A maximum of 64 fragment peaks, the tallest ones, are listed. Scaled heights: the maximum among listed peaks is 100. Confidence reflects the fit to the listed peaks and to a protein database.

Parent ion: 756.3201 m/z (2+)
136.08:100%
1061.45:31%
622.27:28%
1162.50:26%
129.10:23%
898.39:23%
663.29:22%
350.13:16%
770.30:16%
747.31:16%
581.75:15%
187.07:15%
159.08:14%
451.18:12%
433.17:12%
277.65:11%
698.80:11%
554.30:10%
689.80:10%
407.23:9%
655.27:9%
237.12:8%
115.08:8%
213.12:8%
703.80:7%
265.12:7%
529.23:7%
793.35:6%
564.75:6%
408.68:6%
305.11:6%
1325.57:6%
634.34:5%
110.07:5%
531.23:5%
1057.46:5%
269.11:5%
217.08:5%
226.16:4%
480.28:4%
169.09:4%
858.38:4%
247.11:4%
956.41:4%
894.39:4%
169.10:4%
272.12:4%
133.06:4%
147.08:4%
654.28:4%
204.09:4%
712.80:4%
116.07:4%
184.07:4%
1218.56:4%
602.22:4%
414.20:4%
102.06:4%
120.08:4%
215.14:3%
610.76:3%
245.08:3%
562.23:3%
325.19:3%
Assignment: DAYTYKDRDDYS (0.99)
Formula: C65H90N16O26
Monoisotopic mass: 1510.6212 Da
Intensity explained: 68%
Cleavages seen: 10 of 11
Protein: Vesicular glutamate transporter 2 (Slc17a6, Q8BLE7)
Location: 571-582
Observed mass: 1510.626 Da
What each peak is: {"imm(Y)": 136.08, "a2": 159.08, "b2": 187.07, "int(YT-28)": 237.12, "int(YT-18)": 247.11, "int(YT)": 265.12, "y2": 269.11, "b3": 350.13, "b4-18": 433.17, "b4": 451.18, "y8^2+": 531.23, "b9^2+": 564.75, "y9^2+": 581.75, "b10^2+": 622.27, "y10-18^2+": 654.28, "y5": 655.27, "y10^2+": 663.29, "y11-18^2+": 689.80, "y11^2+": 698.80, "b11^2+": 703.80, "precursor-18^2+": 747.31, "y6": 770.30, "y7": 898.39, "y8": 1061.45, "y9": 1162.50, "y10": 1325.57}

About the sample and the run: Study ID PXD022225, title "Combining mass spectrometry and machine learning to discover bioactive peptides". The sample was taken from Mus musculus. Heat-stabilized tissue extracted with 0.5% acetic acid or 6 M urea, 10 kDa MWCO filtration, C8 StageTips, no reduction/alkylation; nano-LC C18 160 min gradient on Q Exactive/QE HF, top6 HCD DDA. Measurement was carried out with no protease digestion. Method used for fragmentation: HCD.